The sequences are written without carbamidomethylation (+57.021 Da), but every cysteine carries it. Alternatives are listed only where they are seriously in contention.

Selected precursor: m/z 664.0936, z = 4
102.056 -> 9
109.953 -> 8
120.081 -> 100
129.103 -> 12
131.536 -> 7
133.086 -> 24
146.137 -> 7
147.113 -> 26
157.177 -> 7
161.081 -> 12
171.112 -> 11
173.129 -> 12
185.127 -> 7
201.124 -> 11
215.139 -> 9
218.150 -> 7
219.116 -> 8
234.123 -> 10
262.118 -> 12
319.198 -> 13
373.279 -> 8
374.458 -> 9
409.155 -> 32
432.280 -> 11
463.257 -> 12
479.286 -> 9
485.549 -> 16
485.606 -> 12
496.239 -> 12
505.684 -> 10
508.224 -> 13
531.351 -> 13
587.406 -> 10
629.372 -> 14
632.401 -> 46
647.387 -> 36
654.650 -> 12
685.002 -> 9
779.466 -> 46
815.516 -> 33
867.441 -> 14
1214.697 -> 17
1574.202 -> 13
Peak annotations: 120.081 -> F immonium, 632.401 -> y6, 779.466 -> y7, 409.155 -> b3, 147.113 -> y1, 319.198 -> y3, 531.351 -> y5, 508.224 -> b4, 262.118 -> b2, 129.103 -> y1-H2O, 432.280 -> y4, 171.112 -> VA internal, 201.124 -> y2-NH3, 234.123 -> a2, 215.139 -> LT internal, 218.150 -> y2
Proposed peptides:
- NFM[+15.9949]VINSVAFDHADPSIFTVLTAK | fairly confident
Modified residues: oxidation on M3; Monoisotopic mass: 2652.3258 Da; Precursor mass error: +7.3 ppm; Explained intensity: 52%; Bond coverage: 10 of 23; Protein: Homogentisate 1,2-dioxygenase (HGD, Q93099); Protein positions: 281-304; Taxon: Homo sapiens; Stretches of unproven order: N1-F2, I5-I17

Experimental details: The sample material stems from Homo sapiens. Sample details: material: FFPE prostate tissue; extract: whole cell protein extract; method: super-SILAC spike-in, SAX fractionation, Q Exactive. The protease here was trypsin. The fragmentation method was HCD.